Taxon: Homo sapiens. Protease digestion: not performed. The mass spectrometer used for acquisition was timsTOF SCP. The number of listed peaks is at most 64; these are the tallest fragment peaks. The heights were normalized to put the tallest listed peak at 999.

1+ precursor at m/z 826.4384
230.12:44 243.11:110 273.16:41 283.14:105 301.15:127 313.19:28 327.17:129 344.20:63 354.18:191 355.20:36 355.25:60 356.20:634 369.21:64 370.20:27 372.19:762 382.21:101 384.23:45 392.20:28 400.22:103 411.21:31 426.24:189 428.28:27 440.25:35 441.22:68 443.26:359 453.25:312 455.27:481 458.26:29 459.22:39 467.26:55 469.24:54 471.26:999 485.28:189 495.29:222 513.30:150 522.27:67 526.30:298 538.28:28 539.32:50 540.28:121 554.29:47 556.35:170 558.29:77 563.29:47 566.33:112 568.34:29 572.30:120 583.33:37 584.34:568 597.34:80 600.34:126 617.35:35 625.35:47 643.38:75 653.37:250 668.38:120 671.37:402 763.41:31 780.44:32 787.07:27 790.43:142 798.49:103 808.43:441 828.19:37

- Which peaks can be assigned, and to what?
  243.11 = y2, 356.20 = y3, 455.27 = y4, 526.30 = y5, 597.34 = y6, 668.38 = y7, 230.12 = b3, 301.15 = b4, 372.19 = b5, 471.26 = b6, 584.34 = b7, 671.37 = b8, 283.14 = b4-H2O, 354.18 = b5-H2O, 453.25 = b6-H2O, 566.33 = b7-H2O, 653.37 = b8-H2O, 273.16 = a4, 344.20 = a5, 443.26 = a6, 556.35 = a7, 643.38 = a8, 808.43 = prec-H2O, 313.19 = int. AAAV

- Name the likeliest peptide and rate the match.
    ASAAAVLSH (99%)

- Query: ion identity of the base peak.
  m/z 471.26 is identified as b6, representing the first 6 residues (ASAAAV), charge 1+.

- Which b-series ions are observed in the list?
  b3, b4, b5, b6, b7 and b8.